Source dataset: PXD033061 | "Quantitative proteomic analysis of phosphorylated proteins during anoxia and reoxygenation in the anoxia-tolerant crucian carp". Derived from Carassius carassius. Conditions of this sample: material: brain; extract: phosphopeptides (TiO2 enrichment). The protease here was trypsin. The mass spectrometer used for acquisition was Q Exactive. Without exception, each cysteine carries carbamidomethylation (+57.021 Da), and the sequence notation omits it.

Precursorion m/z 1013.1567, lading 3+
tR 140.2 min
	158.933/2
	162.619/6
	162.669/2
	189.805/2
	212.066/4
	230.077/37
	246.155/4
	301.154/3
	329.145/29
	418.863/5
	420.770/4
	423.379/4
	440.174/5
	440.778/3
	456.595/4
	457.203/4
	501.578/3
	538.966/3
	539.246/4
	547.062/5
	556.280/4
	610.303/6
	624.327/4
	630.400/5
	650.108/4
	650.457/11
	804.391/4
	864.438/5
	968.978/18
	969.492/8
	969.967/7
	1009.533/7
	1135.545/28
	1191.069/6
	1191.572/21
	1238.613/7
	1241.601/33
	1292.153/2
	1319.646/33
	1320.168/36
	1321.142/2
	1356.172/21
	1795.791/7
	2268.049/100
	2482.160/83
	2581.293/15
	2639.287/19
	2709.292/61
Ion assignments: y2 +AR (246.155), y6 (630.400), y9 +SYE (1009.533), y12 +GGD (1238.613), y16 (1795.791), y20 (2268.049), y21^2+ +L (1191.069), y22 +T (2482.160), y22^2+ (1241.601), y23 +V (2581.293), y24^2+ +G (1319.646), y25 +A (2709.292), b2 +DN (230.077), b3 +V (329.145), b5 +AG (457.203), b6 +V (556.280), b2-H2O (212.066), b5-NH3 (440.174), b6-NH3 (539.246), a3 (301.154)
First choice: DNVAGVTLPVFEHYQEGGDSYELTGLAR
How sure: good, 90%
Also possible: -
Modifications: none
Molecular formula: C134H201N35O46
Calculated mass: 3036.4465 Da
Precursor error: +0.6 ppm
Residues whose order the peaks leave open: D1-N2, P9-E12, H13-E16, G17-D19, S20-E22, L23-L26, A27-R28